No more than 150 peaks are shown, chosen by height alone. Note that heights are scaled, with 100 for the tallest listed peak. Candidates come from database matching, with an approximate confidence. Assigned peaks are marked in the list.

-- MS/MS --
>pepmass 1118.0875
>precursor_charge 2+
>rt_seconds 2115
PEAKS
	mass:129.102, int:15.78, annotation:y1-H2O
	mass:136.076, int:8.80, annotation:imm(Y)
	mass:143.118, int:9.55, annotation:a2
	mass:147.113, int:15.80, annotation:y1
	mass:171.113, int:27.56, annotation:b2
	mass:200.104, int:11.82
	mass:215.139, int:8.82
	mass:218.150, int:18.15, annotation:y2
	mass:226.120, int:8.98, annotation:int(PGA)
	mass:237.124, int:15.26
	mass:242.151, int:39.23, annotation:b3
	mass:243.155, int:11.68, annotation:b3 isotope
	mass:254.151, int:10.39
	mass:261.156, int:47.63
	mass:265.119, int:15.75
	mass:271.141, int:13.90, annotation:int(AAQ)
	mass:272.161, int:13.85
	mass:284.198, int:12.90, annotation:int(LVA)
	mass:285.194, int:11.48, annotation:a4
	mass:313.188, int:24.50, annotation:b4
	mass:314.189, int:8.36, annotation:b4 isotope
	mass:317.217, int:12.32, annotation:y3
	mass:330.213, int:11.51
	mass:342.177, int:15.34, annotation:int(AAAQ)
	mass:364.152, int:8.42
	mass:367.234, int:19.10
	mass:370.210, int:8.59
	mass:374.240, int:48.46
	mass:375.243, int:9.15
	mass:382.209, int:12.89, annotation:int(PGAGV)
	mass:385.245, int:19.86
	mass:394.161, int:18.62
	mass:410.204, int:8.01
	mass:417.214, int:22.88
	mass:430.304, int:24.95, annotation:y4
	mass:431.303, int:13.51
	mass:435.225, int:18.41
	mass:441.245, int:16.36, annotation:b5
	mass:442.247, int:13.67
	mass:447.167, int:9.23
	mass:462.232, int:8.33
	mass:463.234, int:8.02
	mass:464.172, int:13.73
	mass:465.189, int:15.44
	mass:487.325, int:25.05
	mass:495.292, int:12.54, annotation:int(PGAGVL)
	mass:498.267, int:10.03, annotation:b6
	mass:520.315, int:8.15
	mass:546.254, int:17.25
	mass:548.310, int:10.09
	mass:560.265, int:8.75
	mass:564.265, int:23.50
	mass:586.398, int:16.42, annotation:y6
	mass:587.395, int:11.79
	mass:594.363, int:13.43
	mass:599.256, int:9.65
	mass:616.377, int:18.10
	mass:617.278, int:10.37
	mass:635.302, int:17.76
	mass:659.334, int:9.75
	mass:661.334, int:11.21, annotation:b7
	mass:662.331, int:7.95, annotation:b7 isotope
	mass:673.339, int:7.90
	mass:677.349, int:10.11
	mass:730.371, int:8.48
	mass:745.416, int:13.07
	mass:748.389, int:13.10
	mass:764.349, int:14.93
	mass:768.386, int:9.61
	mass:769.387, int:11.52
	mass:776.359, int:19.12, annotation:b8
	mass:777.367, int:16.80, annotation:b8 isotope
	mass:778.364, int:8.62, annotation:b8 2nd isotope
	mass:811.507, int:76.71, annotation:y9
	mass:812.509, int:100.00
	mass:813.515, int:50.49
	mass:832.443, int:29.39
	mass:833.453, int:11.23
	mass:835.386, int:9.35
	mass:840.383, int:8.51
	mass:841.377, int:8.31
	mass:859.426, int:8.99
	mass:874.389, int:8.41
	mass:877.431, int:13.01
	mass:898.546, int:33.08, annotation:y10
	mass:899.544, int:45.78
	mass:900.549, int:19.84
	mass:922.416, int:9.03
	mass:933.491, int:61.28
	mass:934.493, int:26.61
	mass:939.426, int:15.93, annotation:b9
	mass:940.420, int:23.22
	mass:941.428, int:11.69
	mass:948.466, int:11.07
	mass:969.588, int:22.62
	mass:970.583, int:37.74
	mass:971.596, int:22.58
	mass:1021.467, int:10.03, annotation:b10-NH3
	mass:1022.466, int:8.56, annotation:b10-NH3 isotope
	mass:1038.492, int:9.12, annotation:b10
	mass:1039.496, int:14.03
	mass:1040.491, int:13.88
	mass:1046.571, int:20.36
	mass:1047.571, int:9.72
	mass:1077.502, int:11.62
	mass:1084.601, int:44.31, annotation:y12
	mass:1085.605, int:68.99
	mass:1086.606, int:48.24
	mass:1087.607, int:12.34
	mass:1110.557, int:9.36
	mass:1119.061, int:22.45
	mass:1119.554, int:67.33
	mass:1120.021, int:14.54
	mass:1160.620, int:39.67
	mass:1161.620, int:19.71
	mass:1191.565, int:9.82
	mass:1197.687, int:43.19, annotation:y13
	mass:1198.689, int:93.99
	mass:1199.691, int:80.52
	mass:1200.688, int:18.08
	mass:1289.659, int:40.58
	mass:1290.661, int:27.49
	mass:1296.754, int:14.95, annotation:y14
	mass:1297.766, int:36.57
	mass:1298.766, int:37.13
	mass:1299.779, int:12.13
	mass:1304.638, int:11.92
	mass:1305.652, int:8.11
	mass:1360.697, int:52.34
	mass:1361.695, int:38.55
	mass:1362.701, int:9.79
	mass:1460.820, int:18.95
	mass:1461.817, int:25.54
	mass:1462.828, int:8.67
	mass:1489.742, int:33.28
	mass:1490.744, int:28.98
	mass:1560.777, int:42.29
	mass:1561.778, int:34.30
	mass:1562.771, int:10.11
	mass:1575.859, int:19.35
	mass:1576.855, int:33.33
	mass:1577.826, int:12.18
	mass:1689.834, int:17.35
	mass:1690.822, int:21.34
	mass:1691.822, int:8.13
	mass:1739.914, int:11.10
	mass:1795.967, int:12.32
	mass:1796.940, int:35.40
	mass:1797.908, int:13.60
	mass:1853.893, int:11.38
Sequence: VAAAQGYDYVIDASPGAGVLVAK
Posterior probability: 99%
Molecular formula: C101H159N25O32
Share of listed intensity explained: 21%
Bonds covered: 17 of 22
From protein: Outer membrane chaperone Skp (OmpH) (Celly_1948, F0RD69)
Protein positions: 133-155
Organism: Cellulophaga lytica
Neutral mass: 2234.160 Da
Order not fixed by the main ion series: V1-A2, D12-A13, P15-A17, G18-V19

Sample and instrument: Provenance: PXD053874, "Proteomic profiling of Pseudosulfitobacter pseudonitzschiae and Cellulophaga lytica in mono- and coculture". Organisms in this study: Cellulophaga lytica and Pseudosulfitobacter pseudonitzschiae. Recorded for this sample: material: cells from agar colonies; medium: RMAR agar (1.2% agar). The protein sample was treated with trypsin for digestion. These are HCD spectra acquired on Orbitrap Exploris 480.